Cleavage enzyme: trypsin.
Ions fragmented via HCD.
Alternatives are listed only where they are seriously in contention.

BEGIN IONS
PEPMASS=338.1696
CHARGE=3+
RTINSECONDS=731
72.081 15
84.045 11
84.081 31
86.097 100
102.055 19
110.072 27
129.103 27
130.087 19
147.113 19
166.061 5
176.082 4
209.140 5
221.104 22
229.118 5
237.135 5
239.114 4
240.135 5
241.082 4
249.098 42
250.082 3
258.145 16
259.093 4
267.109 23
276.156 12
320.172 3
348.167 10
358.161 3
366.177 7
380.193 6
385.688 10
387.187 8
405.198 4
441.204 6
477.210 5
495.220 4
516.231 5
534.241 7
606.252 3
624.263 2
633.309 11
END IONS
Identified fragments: y1+ (147.113) | y2+ (276.156) | y3+ (405.198) | y4+ (534.241) | y5+ (633.309) | y6++ (385.688) | b3+ (380.193) | b4++ (240.135) | y1-H2O+ (129.103) | y1-NH3+ (130.087) | y2-H2O+ (258.145) | y3-H2O+ (387.187) | y4-H2O+ (516.231) | y7-H2O++ (441.204) | internal HV-CO (209.140) | internal VE (229.118) | internal HV (237.135) | internal EH-CO (239.114) | internal EE-H2O (241.082) | internal EH-H2O (249.098) | internal EE (259.093) | internal EH (267.109) | internal EHV-H2O (348.167) | internal VEE (358.161) | internal EHV (366.177) | internal EHVE (495.220) | imm V (72.081) | imm E-H2O (84.045) | imm K-NH3 (84.081) | imm L/I (86.097) | imm E (102.055) | imm H (110.072)
Match: LEHVEEEK
Confidence: secure
Alternative assignments: -
Formula: C43H69N11O17
Theoretical neutral mass: 1011.4873 Da
Precursor error: -0.3 ppm
Intensity explained: 91%
Cleavages seen: 6 of 7
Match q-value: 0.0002
Precursor neutral mass: 1011.487 Da
Residues whose order the peaks leave open: L1-E2